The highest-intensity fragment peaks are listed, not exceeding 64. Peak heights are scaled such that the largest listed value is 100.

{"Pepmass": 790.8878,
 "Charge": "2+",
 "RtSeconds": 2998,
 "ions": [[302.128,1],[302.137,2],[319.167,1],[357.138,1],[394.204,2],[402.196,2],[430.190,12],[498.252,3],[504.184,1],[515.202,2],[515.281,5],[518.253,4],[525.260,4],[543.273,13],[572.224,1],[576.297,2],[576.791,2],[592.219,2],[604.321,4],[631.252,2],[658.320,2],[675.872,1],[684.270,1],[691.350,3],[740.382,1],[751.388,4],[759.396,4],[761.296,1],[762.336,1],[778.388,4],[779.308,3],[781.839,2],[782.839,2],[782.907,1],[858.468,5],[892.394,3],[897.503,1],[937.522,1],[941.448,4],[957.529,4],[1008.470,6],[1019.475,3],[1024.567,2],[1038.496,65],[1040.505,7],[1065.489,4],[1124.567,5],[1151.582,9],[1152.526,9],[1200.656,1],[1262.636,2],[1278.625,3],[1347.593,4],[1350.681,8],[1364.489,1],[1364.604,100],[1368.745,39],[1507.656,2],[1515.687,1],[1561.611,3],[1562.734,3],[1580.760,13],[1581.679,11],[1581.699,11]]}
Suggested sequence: TEAQLPYSQGPSFR [99%]
PTMs: none
Molecular formula: C70H105N19O23
Calculated monoisotopic mass: 1579.7631 Da
Precursor mass error: -1.3 ppm
Backbone bonds with an ion: 7 of 13
Measured neutral mass: 1579.761 Da
Labelled peaks:
ion	m/z
b3	302.137
a4	402.196
b4	430.190
a5	515.281
b5-H2O	525.260
b5	543.273
y10^2	576.297
y6	691.350
y7	778.388
y8	941.448
y9	1038.496
y10	1151.582
y11-NH3	1262.636
y12	1350.681
prec	1580.760
Likely co-fragmented peptide: SQPDSGPC[Carbamidomethyl]FGMLQR (2+), giving y5 604.321, y6 751.388, y8 1008.470, y9 1065.489, y10 1152.526, y12 1364.604

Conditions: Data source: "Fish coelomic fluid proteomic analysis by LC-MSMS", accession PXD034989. Cleaved with trypsin. Mass spectrometer used: timsTOF Pro.